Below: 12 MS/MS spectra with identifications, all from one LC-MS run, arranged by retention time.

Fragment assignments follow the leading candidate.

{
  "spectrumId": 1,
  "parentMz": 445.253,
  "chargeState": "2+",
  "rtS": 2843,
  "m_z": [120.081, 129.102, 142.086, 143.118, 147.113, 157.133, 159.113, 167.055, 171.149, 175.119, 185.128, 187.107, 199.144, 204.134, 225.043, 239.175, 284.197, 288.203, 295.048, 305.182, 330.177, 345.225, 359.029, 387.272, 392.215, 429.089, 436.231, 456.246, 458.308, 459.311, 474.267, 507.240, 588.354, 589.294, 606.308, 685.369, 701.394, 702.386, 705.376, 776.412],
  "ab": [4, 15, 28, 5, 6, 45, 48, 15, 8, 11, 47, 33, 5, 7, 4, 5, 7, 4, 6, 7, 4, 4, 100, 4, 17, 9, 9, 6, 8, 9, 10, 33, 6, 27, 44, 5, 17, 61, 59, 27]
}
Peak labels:
y1 +K: 147.113
y2 +G: 204.134
y3 +T: 305.182
y4 +S: 392.215
y5 +D: 507.240
y6 +V: 606.308
y7 +V: 705.376
y8 +A: 776.412
b2 +LA: 185.128
b3 +V: 284.197
y1-H2O: 129.102
y2-NH3: 187.107
a2: 157.133
VV-CO internal: 171.149
VV internal: 199.144
Putative IDs: {"LAVVDSTGK": 0.99}
Cleavages seen: 8 of 8; Residues the ladder does not order: none

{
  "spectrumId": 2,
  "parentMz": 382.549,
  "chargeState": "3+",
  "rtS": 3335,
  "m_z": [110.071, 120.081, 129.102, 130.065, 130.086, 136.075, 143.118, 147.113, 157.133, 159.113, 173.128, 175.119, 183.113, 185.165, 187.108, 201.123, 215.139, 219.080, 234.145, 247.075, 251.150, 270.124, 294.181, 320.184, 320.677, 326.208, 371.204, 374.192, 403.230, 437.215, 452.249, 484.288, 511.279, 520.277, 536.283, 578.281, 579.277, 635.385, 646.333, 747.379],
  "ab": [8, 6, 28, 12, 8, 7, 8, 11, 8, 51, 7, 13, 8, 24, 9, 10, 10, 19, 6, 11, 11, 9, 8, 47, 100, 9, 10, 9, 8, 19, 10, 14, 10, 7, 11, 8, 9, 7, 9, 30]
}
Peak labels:
y1 +K: 147.113
y2 +F: 294.181
y4 +TG: 452.249
y6 +GH: 646.333
y7 +T: 747.379
y7^2+: 374.192
b2 +SV: 187.108
y1-H2O: 129.102
y1-NH3: 130.086
a2: 159.113
immonium H: 110.071
immonium F: 120.081
Putative IDs: {"SVLVTGHTGFK": 0.99}
Cleavages seen: 6 of 10; Protein: CDP-glucose 4,6-dehydratase (rfbG, C0D8H4); Residues: 14-24; Residues the ladder does not order: S1-V2, L3-V4, G6-H7, T8-G9

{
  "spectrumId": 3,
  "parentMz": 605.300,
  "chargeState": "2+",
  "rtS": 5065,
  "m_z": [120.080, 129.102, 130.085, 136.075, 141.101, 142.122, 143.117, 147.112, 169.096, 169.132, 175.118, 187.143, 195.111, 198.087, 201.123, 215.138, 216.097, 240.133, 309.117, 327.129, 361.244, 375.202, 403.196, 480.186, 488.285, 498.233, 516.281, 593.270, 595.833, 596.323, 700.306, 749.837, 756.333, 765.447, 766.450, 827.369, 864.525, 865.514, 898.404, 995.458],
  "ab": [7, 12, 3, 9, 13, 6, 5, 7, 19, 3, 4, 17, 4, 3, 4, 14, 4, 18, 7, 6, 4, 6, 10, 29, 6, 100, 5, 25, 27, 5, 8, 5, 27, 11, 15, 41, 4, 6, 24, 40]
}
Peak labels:
y1 +R: 175.118
y4 +GSC[+58.0055]: 480.186
y5 +L: 593.270
y6 +Y: 756.333
y7 +A: 827.369
y8 +A: 898.404
y9 +P: 995.458
y9^2+: 498.233
b2 +LT: 215.138
a2: 187.143
PA-CO internal: 141.101
PA internal: 169.096
PAA internal: 240.133
PAAY internal: 403.196
PAAYL internal: 516.281
immonium Y: 136.075
Putative IDs: {"LTPAAYLGSC[+58.0055]R": 0.90}
Protein: Pyrophosphate--fructose 6-phosphate 1-phosphotransferase (pfp, C0D566); Residues: 70-80

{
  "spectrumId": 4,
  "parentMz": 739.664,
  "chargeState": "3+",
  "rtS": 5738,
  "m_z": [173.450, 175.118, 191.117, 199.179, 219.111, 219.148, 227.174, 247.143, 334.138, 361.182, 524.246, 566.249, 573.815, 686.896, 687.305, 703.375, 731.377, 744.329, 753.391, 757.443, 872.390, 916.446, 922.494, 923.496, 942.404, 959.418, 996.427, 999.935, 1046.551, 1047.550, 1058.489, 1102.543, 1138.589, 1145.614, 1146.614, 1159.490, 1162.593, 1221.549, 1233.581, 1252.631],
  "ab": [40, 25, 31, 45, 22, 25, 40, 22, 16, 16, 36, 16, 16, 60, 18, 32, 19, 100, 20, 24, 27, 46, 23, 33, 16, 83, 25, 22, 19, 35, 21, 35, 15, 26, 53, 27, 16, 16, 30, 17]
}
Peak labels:
y1 +R: 175.118
y3 +AD: 361.182
y4 +Y: 524.246
y5 +Y: 687.305
y6 +G: 744.329
y7 +Q: 872.390
y8 +S: 959.418
y9 +V: 1058.489
y10 +Y: 1221.549
y16^2+: 999.935
b2 +FA: 219.111
b3 +D: 334.138
b8: 996.427
b9 +Y: 1159.490
a2: 191.117
Putative IDs: {"FADEFEKEYVSQGYYADR": 0.99}
Cleavages seen: 11 of 17; Residues the ladder does not order: F1-A2, E4-E8, A16-D17

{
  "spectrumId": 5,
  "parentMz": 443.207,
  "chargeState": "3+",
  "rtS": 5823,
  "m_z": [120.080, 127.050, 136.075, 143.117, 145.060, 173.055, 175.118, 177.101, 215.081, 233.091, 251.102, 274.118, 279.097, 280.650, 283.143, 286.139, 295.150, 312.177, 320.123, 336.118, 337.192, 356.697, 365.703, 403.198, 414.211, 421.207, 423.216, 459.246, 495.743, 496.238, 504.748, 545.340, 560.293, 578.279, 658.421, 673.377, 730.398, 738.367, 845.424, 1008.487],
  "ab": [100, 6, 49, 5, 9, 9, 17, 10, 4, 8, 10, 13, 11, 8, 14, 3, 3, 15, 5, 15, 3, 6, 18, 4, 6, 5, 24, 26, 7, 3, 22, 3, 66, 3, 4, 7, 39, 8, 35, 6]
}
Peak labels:
y1 +R: 175.118
y2 +H: 312.177
y3 +F: 459.246
y4 +T: 560.293
y4^2+: 280.650
y5 +L: 673.377
y5^2+: 337.192
y6 +G: 730.398
y6^2+: 365.703
y7 +D: 845.424
y7^2+: 423.216
y8 +Y: 1008.487
y8^2+: 504.748
y9^2+ +F: 578.279
b2 +DG: 173.055
b3 +F: 320.123
y2-NH3: 295.150
y6-H2O^2+: 356.697
y7-H2O^2+: 414.211
y8-H2O^2+: 495.743
y8-NH3^2+: 496.238
a2: 145.060
YD-CO internal: 251.102
YD internal: 279.097
DGL internal: 286.139
YDG internal: 336.118
immonium F: 120.080
immonium Y: 136.075
Putative IDs: {"DGFYDGLTFHR": 0.99}
Cleavages seen: 9 of 10; Protein: Peptidyl-prolyl cis-trans isomerase (ABID13_003835, A0A3E2VQ54); Residues: 123-133; Residues the ladder does not order: D1-G2

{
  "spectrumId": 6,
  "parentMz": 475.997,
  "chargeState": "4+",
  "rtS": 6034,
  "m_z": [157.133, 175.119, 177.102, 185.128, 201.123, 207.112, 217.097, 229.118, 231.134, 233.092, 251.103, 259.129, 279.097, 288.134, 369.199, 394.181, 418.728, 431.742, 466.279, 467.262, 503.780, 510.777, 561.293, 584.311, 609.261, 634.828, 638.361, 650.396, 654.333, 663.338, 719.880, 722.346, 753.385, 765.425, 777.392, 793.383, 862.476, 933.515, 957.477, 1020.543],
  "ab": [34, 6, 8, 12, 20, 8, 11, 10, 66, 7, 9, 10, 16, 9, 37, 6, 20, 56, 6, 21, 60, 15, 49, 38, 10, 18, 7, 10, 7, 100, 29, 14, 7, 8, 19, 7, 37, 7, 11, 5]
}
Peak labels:
y1 +R: 175.119
y3 +HG: 369.199
y7^2+: 418.728
y9^2+ +GI: 503.780
y10^2+ +D: 561.293
y11^2+ +F: 634.828
y12^2+ +G: 663.338
y13^2+ +I: 719.880
y14^2+ +D: 777.392
b2 +AL: 185.128
y12-H2O^2+: 654.333
a2: 157.133
DI-CO internal: 201.123
DI internal: 229.118
YD-CO internal: 251.103
YD internal: 279.097
Putative IDs: {"ALYDIGFDGIVRPDHGR": 0.99}
Cleavages seen: 10 of 16; Protein: Mannonate dehydratase (uxuA, C0CSY5); Residues: 304-320; Residues the ladder does not order: A1-L2, G9-I10, V11-D14, H15-G16

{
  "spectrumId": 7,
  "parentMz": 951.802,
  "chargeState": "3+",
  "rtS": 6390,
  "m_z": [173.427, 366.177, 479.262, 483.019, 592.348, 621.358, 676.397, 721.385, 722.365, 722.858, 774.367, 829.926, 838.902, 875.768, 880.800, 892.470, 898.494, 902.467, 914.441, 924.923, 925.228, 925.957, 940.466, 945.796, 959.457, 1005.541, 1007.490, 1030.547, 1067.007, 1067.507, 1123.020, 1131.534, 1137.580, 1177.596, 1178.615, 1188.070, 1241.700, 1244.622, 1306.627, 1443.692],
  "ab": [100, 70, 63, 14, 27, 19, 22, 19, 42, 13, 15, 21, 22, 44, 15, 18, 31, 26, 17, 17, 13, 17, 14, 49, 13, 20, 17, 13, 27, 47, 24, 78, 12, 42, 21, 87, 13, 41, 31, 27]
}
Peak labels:
y6: 676.397
y8 +TD: 892.470
y9 +L: 1005.541
y11 +GD: 1177.596
y12 +E: 1306.627
y13 +H: 1443.692
y13^2+: 722.365
y17^2+: 959.457
y19^2+ +SQ: 1067.007
y20^2+ +E: 1131.534
y21^2+ +I: 1188.070
y22^2+ +L: 1244.622
y23^3+ +H: 875.768
b3 +IDH: 366.177
b4 +L: 479.262
b5 +I: 592.348
b6 +E: 721.385
b13^2+: 774.367
b14^2+ +E: 838.902
b16^2+ +GD: 924.923
y20-NH3^2+: 1123.020
parent-H2O^3+: 945.796
y19^2+ isotope: 1067.507
Putative IDs: {"IDHLIESQC[+58.0055]VTLHEGDLTDTSSLIR": 0.90}
Protein: GDP-mannose 4,6-dehydratase (gmd, C0CVQ5); Residues: 43-67

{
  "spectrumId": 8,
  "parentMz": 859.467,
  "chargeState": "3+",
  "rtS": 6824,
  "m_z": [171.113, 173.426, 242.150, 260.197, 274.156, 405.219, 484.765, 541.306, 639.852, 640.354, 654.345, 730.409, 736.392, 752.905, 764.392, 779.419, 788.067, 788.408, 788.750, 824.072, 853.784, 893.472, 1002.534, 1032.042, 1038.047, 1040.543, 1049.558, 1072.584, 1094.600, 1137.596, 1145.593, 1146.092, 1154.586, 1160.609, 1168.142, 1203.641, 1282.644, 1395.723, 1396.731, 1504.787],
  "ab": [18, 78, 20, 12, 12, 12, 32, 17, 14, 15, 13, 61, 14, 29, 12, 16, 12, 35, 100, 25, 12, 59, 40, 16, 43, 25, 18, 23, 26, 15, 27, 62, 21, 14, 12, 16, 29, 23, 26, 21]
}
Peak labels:
y2 +LK: 260.197
y9: 1049.558
y11^2+ +TK: 639.852
y13 +PE: 1504.787
y13^2+: 752.905
y17^2+: 1002.534
y18^2+ +A: 1038.047
y19^2+ +L: 1094.600
y20^2+ +F: 1168.142
y21^2+ +A: 1203.641
b2 +GI: 171.113
b3 +A: 242.150
b10: 1072.584
y10-NH3: 1160.609
parent-NH3^3+: 853.784
y11^2+ isotope: 640.354
Putative IDs: {"GIAFLAGKWQPETKDQAYAQLLK": 0.90}
Cleavages seen: 9 of 22; Protein: Sugar phosphate isomerase/epimerase (ABID13_002833, A0A3E2VS48); Residues: 107-129; Residues the ladder does not order: G1-I2, G7-Q10, P11-E12, T13-K14, D15-L21, L22-K23

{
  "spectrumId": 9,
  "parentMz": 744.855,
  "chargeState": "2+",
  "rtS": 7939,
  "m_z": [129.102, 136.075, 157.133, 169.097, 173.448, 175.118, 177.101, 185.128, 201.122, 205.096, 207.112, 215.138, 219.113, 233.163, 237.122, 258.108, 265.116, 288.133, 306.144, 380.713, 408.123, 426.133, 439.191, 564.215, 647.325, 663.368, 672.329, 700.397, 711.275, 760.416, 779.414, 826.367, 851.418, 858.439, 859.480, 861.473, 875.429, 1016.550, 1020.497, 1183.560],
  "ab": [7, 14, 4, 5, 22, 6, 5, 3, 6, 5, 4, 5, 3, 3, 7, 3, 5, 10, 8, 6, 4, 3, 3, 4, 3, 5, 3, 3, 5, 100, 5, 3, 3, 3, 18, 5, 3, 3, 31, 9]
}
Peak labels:
y1 +R: 175.118
y5: 663.368
y6 +P: 760.416
y6^2+: 380.713
y7 +V: 859.480
y8 +C[+58.0055]: 1020.497
y9 +Y: 1183.560
b2 +GF: 205.096
b3 +T: 306.144
b3-H2O: 288.133
b6-H2O: 711.275
a2: 177.101
TY-CO internal: 237.122
TY internal: 265.116
TYC[+58.0055]-H2O internal: 408.123
TYC[+58.0055] internal: 426.133
immonium Y: 136.075
Putative IDs: {"GFTYC[+58.0055]VPPFMIR": 0.90}

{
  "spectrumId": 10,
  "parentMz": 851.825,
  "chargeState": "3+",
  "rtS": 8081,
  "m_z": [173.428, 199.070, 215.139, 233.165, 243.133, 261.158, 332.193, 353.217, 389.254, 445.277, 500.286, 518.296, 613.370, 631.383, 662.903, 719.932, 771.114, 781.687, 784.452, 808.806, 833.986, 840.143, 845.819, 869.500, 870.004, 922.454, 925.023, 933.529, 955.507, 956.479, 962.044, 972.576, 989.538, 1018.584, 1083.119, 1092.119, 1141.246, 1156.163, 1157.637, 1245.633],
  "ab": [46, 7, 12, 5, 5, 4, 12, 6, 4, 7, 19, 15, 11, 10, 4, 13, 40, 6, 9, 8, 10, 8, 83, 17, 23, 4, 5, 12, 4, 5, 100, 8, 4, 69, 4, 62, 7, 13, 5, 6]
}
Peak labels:
y4: 332.193
y5 +L: 445.277
y10: 972.576
y13^2+ +PVR: 662.903
y14^2+ +N: 719.932
y15^2+ +E: 784.452
y16^2+ +V: 833.986
y17^2+ +A: 869.500
y18^2+ +Q: 933.529
y19^2+ +G: 962.044
y20^2+ +L: 1018.584
y21^2+ +F: 1092.119
y22^2+ +K: 1156.163
y22^3+: 771.114
y23^3+ +I: 808.806
b2 +EI: 243.133
b4 +KF: 518.296
b5 +L: 631.383
y18-NH3^2+: 925.023
y21-H2O^2+: 1083.119
b3-H2O: 353.217
b4-H2O: 500.286
b5-H2O: 613.370
b18-H2O^2+: 989.538
a2: 215.139
parent-H2O^3+: 845.819
FL-CO internal: 233.165
FL internal: 261.158
IKF internal: 389.254
y17^2+ isotope: 870.004
Putative IDs: {"EIKFLGQAVENPVRPFVAILGGAK": 0.99}
Cleavages seen: 14 of 23; Residues the ladder does not order: P12-R14, P15-I19, G21-K24

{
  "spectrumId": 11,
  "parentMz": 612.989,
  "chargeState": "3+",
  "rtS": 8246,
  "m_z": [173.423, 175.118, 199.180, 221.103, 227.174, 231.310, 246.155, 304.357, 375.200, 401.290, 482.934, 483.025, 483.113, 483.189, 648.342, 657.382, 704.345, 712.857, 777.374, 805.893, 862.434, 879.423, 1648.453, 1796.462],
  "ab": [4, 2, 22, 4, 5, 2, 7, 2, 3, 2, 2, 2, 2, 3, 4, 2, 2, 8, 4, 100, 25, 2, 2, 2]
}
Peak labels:
y1 +R: 175.118
y2 +A: 246.155
y3 +E: 375.200
y7: 879.423
y10^2+ +FIR: 648.342
y11^2+ +E: 712.857
y12^2+ +E: 777.374
y13^2+ +G: 805.893
y14^2+ +I: 862.434
b2 +II: 227.174
y11-NH3^2+: 704.345
a2: 199.180
Putative IDs: {"IIGEEFIRVFEEEAR": 0.99}
Cleavages seen: 9 of 14; Protein: GMP synthase [glutamine-hydrolyzing] (guaA, A0A3E2VPW0); Residues: 300-314; Residues the ladder does not order: F6-R8, V9-E12

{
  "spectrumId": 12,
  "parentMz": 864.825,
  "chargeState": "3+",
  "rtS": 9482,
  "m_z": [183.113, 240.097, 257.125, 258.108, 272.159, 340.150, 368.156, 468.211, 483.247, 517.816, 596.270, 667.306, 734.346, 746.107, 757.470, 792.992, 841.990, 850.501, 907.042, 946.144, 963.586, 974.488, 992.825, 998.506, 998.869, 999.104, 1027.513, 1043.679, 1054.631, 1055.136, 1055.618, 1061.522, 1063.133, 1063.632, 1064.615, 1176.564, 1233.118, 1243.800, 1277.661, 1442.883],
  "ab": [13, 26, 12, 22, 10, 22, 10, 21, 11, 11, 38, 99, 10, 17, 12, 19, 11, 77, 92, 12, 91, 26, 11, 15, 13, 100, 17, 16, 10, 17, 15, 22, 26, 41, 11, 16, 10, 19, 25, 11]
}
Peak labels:
y9: 1043.679
y11 +TV: 1243.800
y13 +AQ: 1442.883
y14^2+ +A: 757.470
y15^2+ +A: 792.992
y16^2+ +D: 850.501
y17^2+ +I: 907.042
y18^2+ +L: 963.586
y19^2+ +A: 999.104
y20^2+ +Q: 1063.133
b3 +[Gln->pyro-Glu]-QVE: 340.150
b4 +Q: 468.211
b5 +Q: 596.270
b6 +A: 667.306
y16-NH3^2+: 841.990
b10-H2O: 1061.522
a2: 183.113
EQ-H2O internal: 240.097
QQ internal: 257.125
EQ internal: 258.108
y20^2+ isotope: 1063.632
Putative IDs: {"[Gln->pyro-Glu]-QVEQQALIDAAAQTVSLLVIDKKK": 0.90}
Cleavages seen: 11 of 23; Protein: Uncharacterized protein (CLOSTASPAR_05516, C0D8B8); Residues: 36-59; Residues the ladder does not order: Q1-E3, A12-Q13, T14-V15, S16-K24

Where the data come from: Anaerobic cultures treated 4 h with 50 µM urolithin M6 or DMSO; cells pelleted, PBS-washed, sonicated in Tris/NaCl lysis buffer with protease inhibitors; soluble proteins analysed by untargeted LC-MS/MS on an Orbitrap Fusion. The sample: material: cell lysate; treatment: vehicle (DMSO); time: 4 h. Digestion was done with trypsin. The instrument in this experiment was Orbitrap Fusion.